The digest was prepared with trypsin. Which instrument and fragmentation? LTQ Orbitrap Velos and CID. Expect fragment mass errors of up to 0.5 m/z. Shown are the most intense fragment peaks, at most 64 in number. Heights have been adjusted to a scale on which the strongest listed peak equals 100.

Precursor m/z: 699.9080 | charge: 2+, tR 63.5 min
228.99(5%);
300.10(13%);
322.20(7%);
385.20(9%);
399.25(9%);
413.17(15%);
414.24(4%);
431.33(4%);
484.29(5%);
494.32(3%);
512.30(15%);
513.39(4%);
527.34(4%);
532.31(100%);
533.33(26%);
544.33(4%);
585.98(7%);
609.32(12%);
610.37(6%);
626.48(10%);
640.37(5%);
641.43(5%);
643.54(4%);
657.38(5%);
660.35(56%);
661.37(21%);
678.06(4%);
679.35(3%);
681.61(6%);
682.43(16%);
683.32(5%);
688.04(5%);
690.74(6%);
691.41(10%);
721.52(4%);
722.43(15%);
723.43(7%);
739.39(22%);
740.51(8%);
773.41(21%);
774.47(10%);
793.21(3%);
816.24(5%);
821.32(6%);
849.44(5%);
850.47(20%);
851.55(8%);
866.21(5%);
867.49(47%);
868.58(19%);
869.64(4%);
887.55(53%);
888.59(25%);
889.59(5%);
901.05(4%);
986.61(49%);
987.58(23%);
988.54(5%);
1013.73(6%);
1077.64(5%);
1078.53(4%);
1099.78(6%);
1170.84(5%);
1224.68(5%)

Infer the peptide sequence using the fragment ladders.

Since the precursor at m/z 699.9080 has charge 2+, its neutral mass is 1397.801 Da.

y-ion ladder, read starting at the C-terminus, from H2O plus a proton (19.018):
y2 322.20: +303.18 = a gap that fits F + R, or M(+15.99) + R (order open)
y4 532.31: +210.11 = a gap that fits L/I + P (order open)
y5 660.35: +128.04 = K/Q
y6 773.41: +113.06 = L/I
y7 887.55: +114.14 = N
y8 986.61: +99.06 = V
y9 1099.78: +113.17 = L/I
Delta mass, final y ion to intact peptide (MH+): 299.03 = a gap that fits L/I + W (order open)

For the b series, read from the N-terminus and start from a proton (1.007):
b2 228.99: +227.98 = a gap that fits D + L/I, or E + V, or M + P, or N + N (order open)
b3 300.10: +71.11 = A
b4 413.17: +113.07 = L/I
b5 512.30: +99.13 = V
b6 626.48: +114.18 = N
b7 739.39: +112.91 = L/I
b8 867.49: +128.10 = K/Q
b10 1077.64: +210.15 = a gap that fits L/I + P (order open)
b11 1224.68: +147.04 = F
Taking water and the last b ion from MH+ leaves 156.12 = R

These steps get as far as [227.98]ALVNL(K/Q)[210.15]FR, leaving the gaps open. Each L may be isoleucine.

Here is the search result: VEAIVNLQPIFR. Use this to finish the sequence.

VE weighs 228.111, for the gap of 227.98.
PI weighs 210.137, for the gap of 210.15.
Whole peptide: calculated 1397.803 Da, measured 1397.801.

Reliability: almost certain, 99%
Assigned peaks: 322.20 y2, 532.31 y4, 660.35 y5, 773.41 y6, 887.55 y7, 986.61 y8, 1099.78 y9, 585.98 y10^2, 228.99 b2, 300.10 b3, 413.17 b4, 512.30 b5, 626.48 b6, 739.39 b7, 867.49 b8, 1077.64 b10, 1224.68 b11, 494.32 b5-H2O, 609.32 b6-NH3, 721.52 b7-H2O, 722.43 b7-NH3, 849.44 b8-H2O, 850.47 b8-NH3, 385.20 a4, 484.29 a5, 414.24 b4 M+1, 513.39 b5 M+1, 533.33 y4 M+1, 610.37 b6-NH3 M+1, 661.37 y5 M+1, 723.43 b7-NH3 M+1, 740.51 b7 M+1, 774.47 y6 M+1, 851.55 b8-NH3 M+1, 868.58 b8 M+1, 888.59 y7 M+1, 987.58 y8 M+1, 1078.53 b10 M+1